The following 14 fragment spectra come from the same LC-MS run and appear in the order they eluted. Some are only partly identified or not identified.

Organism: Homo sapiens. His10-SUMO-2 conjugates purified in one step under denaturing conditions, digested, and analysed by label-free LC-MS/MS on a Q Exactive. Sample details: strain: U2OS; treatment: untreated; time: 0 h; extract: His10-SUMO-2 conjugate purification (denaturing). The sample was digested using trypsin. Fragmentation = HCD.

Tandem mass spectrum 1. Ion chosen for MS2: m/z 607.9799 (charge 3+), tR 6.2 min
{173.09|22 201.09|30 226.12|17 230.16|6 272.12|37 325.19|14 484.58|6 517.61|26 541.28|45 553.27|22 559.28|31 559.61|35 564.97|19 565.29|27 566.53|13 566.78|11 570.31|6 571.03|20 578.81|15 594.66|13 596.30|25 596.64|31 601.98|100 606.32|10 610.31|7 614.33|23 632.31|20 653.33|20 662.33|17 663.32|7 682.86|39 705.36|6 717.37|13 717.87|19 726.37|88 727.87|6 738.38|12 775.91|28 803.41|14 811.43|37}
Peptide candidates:
#1 EAAVSHAGSMHRERRK (fairly high, 90%)
PTMs: none | Backbone bonds with an ion: 8 of 15 | Organism: Homo sapiens
Fragment annotation: 230.16 is y3^2+, 578.81 is y9^2+, 614.33 is y10^2+, 682.86 is y11^2+, 726.37 is y12^2+, 775.91 is y13^2+, 517.61 is y13^3+, 811.43 is y14^2+, 541.28 is y14^3+, 564.97 is y15^3+, 201.09 is b2, 272.12 is b3, 717.37 is y12-H2O^2+, 717.87 is y12-NH3^2+, 173.09 is a2, 601.98 is precursor-H2O^3+

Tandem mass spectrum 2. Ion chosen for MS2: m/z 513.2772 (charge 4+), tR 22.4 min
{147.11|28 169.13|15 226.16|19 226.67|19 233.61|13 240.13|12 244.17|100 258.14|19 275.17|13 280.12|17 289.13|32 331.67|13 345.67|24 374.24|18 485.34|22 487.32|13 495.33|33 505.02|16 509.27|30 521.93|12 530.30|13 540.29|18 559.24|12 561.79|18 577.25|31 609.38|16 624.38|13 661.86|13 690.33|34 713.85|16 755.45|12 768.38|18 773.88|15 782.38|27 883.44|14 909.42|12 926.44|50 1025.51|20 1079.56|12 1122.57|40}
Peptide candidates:
#1 KRVLEENQEHYHIVQK (fairly high, 90%)
PTMs: none | Backbone bonds with an ion: 7 of 15 | Organism: Homo sapiens
Fragment annotation: 147.11 is y1, 275.17 is y2, 374.24 is y3, 487.32 is y4, 244.17 is y4^2+, 624.38 is y5, 883.44 is y14^2+, 755.45 is b6, 713.85 is b11^2+, 782.38 is b12^2+, 521.93 is b12^3+, 258.14 is y2-NH3, 609.38 is b5-NH3, 773.88 is b12-NH3^2+

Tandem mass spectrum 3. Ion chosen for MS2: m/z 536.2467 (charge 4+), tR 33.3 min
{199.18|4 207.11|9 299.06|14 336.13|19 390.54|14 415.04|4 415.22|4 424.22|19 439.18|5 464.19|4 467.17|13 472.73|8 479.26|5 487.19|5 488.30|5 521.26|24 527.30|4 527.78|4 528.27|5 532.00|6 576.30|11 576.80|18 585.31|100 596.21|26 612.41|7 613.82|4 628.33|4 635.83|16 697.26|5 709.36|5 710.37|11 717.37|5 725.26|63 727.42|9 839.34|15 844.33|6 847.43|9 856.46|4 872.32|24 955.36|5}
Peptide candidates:
#1 [Gln->pyro-Glu]-QSHMEEFTPPSREDRNAK (fairly high, 90%)
PTMs: cyclisation to pyroglutamate on the N-terminus | Backbone bonds with an ion: 6 of 17 | Organism: Homo sapiens
Fragment annotation: 585.31 is y10^2+, 390.54 is y10^3+, 635.83 is y11^2+, 424.22 is y11^3+, 709.36 is y12^2+, 336.13 is b3, 467.17 is b4, 596.21 is b5, 725.26 is b6, 872.32 is b7, 487.19 is b8^2+, 576.30 is y10-H2O^2+, 576.80 is y10-NH3^2+, 955.36 is b8-H2O, 439.18 is a4, 697.26 is a6, 844.33 is a7, 532.00 is precursor-NH3^4+

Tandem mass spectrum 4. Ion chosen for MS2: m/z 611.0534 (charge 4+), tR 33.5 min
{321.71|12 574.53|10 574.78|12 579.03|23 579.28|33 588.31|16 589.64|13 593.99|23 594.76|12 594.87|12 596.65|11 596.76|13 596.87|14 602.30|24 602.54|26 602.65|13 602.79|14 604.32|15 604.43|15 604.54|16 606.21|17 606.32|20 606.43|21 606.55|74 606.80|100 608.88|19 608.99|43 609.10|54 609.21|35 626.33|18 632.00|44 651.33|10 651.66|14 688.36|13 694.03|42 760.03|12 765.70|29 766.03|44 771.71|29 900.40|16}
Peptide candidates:
#1 [Gln->pyro-Glu]-QSYWNHRELMRGEEGRPGKK (fairly high, 90%)
PTMs: cyclisation to pyroglutamate on the N-terminus | Backbone bonds with an ion: 5 of 19 | Organism: Homo sapiens
Fragment annotation: 321.71 is y6^2+, 593.99 is y15^3+, 632.00 is y16^3+, 694.03 is y17^3+, 900.40 is b14^2+, 765.70 is b19^3+, 606.55 is precursor-H2O^4+, 606.80 is precursor-NH3^4+, 766.03 is b19^3+ isotope

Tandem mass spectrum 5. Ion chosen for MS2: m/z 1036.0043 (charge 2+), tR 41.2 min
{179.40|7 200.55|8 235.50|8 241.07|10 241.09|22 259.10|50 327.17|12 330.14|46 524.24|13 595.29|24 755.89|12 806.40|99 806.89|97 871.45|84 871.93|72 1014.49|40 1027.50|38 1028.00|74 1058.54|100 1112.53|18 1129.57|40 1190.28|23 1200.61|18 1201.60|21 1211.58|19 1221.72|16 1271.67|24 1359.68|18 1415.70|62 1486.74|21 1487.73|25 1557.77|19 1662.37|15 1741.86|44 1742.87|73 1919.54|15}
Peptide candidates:
#1 [Carbamyl]-GTGAPSAAGSAAAPC[Carbamidomethyl]LERAGQK (fairly high, 90%)
PTMs: carbamylation on the N-terminus and carbamidomethylation on C15 | Backbone bonds with an ion: 9 of 21 | Organism: Homo sapiens
Fragment annotation: 1058.54 is y9, 1129.57 is y10, 1200.61 is y11, 1271.67 is y12, 1415.70 is y14, 1486.74 is y15, 1557.77 is y16, 1741.86 is y18, 871.45 is y18^2+, 259.10 is b3, 330.14 is b4, 241.09 is b3-H2O, 1027.50 is precursor-NH3^2+, 327.17 is internal TGAP, 1028.00 is precursor-NH3^2+ isotope, 1201.60 is y11 isotope, 1742.87 is y18 isotope

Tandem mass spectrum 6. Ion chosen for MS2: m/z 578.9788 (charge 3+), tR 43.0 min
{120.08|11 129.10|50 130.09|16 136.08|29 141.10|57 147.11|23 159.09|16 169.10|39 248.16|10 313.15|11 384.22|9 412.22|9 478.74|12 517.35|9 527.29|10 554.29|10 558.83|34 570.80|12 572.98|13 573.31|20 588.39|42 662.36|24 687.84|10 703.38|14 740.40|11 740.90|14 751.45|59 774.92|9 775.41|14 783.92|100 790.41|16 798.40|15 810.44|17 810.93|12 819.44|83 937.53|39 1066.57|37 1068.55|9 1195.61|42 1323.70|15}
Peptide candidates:
#1 PASGVKEEWYARITK (high, 99%)
PTMs: none | Backbone bonds with an ion: 14 of 14 | Organism: Homo sapiens
Fragment annotation: 147.11 is y1, 248.16 is y2, 517.35 is y4, 588.39 is y5, 751.45 is y6, 937.53 is y7, 1066.57 is y8, 1195.61 is y9, 1323.70 is y10, 662.36 is y10^2+, 740.40 is y12^2+, 783.92 is y13^2+, 819.44 is y14^2+, 169.10 is b2, 313.15 is b4, 412.22 is b5, 798.40 is b8, 687.84 is b12^2+, 129.10 is y1-H2O, 130.09 is y1-NH3, 703.38 is y11-NH3^2+, 774.92 is y13-H2O^2+, 775.41 is y13-NH3^2+, 810.44 is y14-H2O^2+, 810.93 is y14-NH3^2+, 141.10 is a2, 384.22 is a5, 572.98 is precursor-H2O^3+, 136.08 is imm. Y, 159.09 is imm. W, 573.31 is precursor-H2O^3+ isotope, 740.90 is y12^2+ isotope

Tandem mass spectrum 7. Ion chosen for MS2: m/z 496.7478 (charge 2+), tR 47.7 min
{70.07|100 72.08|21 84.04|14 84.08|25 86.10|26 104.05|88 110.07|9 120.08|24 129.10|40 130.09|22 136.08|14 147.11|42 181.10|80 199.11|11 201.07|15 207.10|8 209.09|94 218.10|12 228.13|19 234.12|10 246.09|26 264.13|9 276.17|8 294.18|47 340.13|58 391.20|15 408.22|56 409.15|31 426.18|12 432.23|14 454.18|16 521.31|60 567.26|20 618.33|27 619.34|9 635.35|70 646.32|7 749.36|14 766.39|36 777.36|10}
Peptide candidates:
#1 EPMNLNFK (high, 99%)
PTMs: none | Backbone bonds with an ion: 7 of 7 | Organism: Homo sapiens
Fragment annotation: 147.11 is y1, 294.18 is y2, 408.22 is y3, 521.31 is y4, 635.35 is y5, 766.39 is y6, 432.23 is y7^2+, 129.10 is y1-H2O, 130.09 is y1-NH3, 276.17 is y2-H2O, 391.20 is y3-NH3, 618.33 is y5-NH3, 749.36 is y6-NH3, 209.09 is b2-H2O, 340.13 is b3-H2O, 454.18 is b4-H2O, 567.26 is b5-H2O, 199.11 is a2, 218.10 is internal MN-CO, 228.13 is internal NL, 246.09 is internal MN, 70.07 is imm. P, 84.04 is imm. E-H2O, 84.08 is imm. K-NH3, 86.10 is imm. L/I, 104.05 is imm. M, 120.08 is imm. F

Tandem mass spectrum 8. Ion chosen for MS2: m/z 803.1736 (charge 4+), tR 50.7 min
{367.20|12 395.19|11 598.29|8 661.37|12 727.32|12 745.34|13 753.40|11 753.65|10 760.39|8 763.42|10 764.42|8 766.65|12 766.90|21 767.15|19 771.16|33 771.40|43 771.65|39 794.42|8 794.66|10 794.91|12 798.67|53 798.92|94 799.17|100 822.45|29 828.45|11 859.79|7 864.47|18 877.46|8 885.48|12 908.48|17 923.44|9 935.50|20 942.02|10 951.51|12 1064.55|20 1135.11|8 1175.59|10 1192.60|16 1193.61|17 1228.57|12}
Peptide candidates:
#1 EAGTKEEPVTADVINPMALRQREELREK (fairly high, 90%)
PTMs: none | Backbone bonds with an ion: 7 of 27 | Organism: Homo sapiens
Fragment annotation: 828.45 is y13^2+, 885.48 is y14^2+, 942.02 is y15^2+, 661.37 is y16^3+, 1135.11 is y19^2+, 822.45 is y21^3+, 908.48 is y23^3+, 745.34 is b7, 1228.57 is b12, 598.29 is b6-H2O, 727.32 is b7-H2O, 923.44 is b9-H2O, 798.67 is precursor-H2O^4+, 798.92 is precursor-NH3^4+, 799.17 is precursor-NH3^4+ isotope
Probably co-isolated: EPSVQEATSTSDILK [z=2] - 763.42 is y7, 864.47 is y8, 935.50 is y9, 1064.55 is y10, 1192.60 is y11

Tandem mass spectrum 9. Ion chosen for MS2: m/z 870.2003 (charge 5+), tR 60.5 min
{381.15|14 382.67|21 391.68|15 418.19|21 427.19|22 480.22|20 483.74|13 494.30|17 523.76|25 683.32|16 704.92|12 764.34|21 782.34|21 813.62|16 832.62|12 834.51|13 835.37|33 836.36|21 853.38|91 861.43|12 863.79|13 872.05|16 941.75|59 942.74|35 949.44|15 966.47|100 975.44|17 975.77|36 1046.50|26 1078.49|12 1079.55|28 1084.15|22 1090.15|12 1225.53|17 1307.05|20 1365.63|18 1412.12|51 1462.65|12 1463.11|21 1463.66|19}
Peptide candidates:
#1 DHQVSNTALLNTQTPIYGTEHNSENTDFGDSGRLYYC[Carbamidomethyl]K with an M+1 precursor (medium, 75%)
#2 DHQVSNTALLN[Deamidated]TQTPIYGTEHNSENTDFGDSGRLYYC[Carbamidomethyl]K (very low, 10%)
#3 DHQVSNTALLNTQ[Deamidated]TPIYGTEHNSENTDFGDSGRLYYC[Carbamidomethyl]K (very low, 5%)
Organism: Homo sapiens
Fragment annotation for the first candidate: 1046.50 is y8, 523.76 is y8^2+, 1365.63 is y11, 683.32 is y11^2+, 1225.53 is y21^2+, 1307.05 is y22^2+, 1412.12 is y24^2+, 941.75 is y24^3+, 1462.65 is y25^2+, 975.44 is y25^3+, 381.15 is b3, 480.22 is b4, 782.34 is b7, 391.68 is b7^2+, 853.38 is b8, 427.19 is b8^2+, 966.47 is b9, 483.74 is b9^2+, 1079.55 is b10, 764.34 is b7-H2O, 382.67 is b7-H2O^2+, 835.37 is b8-H2O, 836.36 is b8-NH3, 418.19 is b8-H2O^2+, 949.44 is b9-NH3, 975.77 is y25^3+ isotope

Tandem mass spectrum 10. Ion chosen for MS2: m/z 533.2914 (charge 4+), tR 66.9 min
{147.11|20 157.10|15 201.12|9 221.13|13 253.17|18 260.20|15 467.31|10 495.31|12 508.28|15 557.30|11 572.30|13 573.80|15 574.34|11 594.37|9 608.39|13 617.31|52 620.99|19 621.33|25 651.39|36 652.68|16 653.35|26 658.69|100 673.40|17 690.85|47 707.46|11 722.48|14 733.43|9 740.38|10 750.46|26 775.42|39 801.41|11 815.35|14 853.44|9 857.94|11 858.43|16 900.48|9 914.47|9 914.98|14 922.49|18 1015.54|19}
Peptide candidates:
#1 [Carbamyl]-ILRPQVFSMSFNRHNLK (high, 99%)
PTMs: carbamylation on the N-terminus | Backbone bonds with an ion: 9 of 16 | Organism: Homo sapiens
Fragment annotation: 147.11 is y1, 260.20 is y2, 1015.54 is y8, 508.28 is y8^2+, 573.80 is y9^2+, 617.31 is y10^2+, 690.85 is y11^2+, 740.38 is y12^2+, 620.99 is y15^3+, 658.69 is y16^3+, 157.10 is b1, 651.39 is b5, 750.46 is b6, 253.17 is b4-H2O^2+, 733.43 is b6-NH3, 495.31 is internal LRPQ, 621.33 is y15^3+ isotope

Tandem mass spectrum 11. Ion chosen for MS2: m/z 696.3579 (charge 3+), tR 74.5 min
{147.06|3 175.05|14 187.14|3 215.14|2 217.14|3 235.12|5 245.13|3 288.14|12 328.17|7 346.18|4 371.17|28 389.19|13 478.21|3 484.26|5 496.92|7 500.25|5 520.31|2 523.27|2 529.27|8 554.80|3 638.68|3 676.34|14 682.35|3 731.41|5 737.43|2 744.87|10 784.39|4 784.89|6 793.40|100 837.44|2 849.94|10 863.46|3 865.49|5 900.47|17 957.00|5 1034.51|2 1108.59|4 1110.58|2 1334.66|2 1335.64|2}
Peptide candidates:
#1 [Carbamyl]-MLTLPHGADEVYILRC[Carbamidomethyl]R (fairly high, 90%)
PTMs: carbamylation on the N-terminus and carbamidomethylation on C16 | Backbone bonds with an ion: 7 of 16 | Organism: Homo sapiens
Fragment annotation: 1108.59 is y8, 554.80 is y8^2+, 676.34 is y11^2+, 744.87 is y12^2+, 849.94 is y14^2+, 900.47 is y15^2+, 957.00 is y16^2+, 175.05 is b1, 288.14 is b2, 389.19 is b3, 793.40 is b7, 1334.66 is y11-NH3, 784.39 is y13-H2O^2+, 784.89 is y13-NH3^2+, 371.17 is b3-H2O, 484.26 is b4-H2O, 147.06 is a1, 187.14 is internal LT-CO, 215.14 is internal LT, 235.12 is internal PH, 478.21 is internal PHGAD

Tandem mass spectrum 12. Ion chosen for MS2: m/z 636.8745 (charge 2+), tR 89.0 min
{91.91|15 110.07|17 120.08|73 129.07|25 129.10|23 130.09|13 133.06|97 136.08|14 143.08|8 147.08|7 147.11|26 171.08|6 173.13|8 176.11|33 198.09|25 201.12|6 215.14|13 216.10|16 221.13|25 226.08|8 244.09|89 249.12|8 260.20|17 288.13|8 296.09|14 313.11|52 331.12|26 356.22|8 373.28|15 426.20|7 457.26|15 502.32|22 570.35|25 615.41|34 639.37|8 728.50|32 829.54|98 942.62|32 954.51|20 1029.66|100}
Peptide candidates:
#1 N[Deamidated]QSLTLIELLK (medium, 80%)
#2 NQ[Deamidated]SLTLIELLK (very low, 15%)
The doubt is over which residue is modified.
Organism: Homo sapiens
Fragment annotation for the first candidate: 147.11 is y1, 260.20 is y2, 373.28 is y3, 502.32 is y4, 615.41 is y5, 728.50 is y6, 829.54 is y7, 942.62 is y8, 1029.66 is y9, 244.09 is b2, 331.12 is b3, 129.10 is y1-H2O, 130.09 is y1-NH3, 570.35 is y10-H2O^2+, 226.08 is b2-H2O, 313.11 is b3-H2O, 426.20 is b4-H2O, 216.10 is a2, 173.13 is internal SL-CO, 201.12 is internal SL, 215.14 is internal LT, 356.22 is internal LIE, 457.26 is internal TLIE

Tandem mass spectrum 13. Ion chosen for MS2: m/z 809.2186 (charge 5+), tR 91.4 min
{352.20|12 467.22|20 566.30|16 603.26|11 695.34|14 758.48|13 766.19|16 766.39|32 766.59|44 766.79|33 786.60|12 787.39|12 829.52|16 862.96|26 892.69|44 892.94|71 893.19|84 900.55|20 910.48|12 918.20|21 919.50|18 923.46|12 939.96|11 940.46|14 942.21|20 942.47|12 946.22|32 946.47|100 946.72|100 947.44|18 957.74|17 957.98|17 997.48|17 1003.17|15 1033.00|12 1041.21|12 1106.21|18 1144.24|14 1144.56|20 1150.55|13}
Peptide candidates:
#1 LTHDVELNLDYERYNSQLLSFVRDLNQYRADIK with an M+1 precursor (low, 55%)
Fragment annotation: 862.96 is y14^2+, 919.50 is y15^2+, 766.19 is y31^5+, 352.20 is b3, 467.22 is b4, 566.30 is b5, 695.34 is b6, 766.39 is y31^5+ isotope, 766.59 is y31^5+ 2nd isotope, 766.79 is y31^5+ 3rd isotope

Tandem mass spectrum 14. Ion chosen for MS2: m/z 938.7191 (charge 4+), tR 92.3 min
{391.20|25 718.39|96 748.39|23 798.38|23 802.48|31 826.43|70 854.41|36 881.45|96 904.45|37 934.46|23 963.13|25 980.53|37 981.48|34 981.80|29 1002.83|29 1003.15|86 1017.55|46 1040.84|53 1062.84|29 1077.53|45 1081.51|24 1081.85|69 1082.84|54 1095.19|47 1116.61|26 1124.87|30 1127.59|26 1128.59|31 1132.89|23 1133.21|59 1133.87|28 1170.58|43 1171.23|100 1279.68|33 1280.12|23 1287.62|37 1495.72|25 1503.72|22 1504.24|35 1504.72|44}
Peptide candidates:
#1 LQLNYLGNYIPRFWTFETGC[Carbamidomethyl]TVC[Carbamidomethyl]DEGLRSLK with an M+1 precursor (low, 60%)
Fragment annotation: 802.48 is y7, 1077.53 is y9, 798.38 is y14^2+, 1280.12 is y21^2+, 1503.72 is y25^2+, 1002.83 is y25^3+, 1132.89 is y28^3+, 1170.58 is y29^3+, 881.45 is b14-NH3^2+, 391.20 is internal LNY, 1133.21 is y28^3+ isotope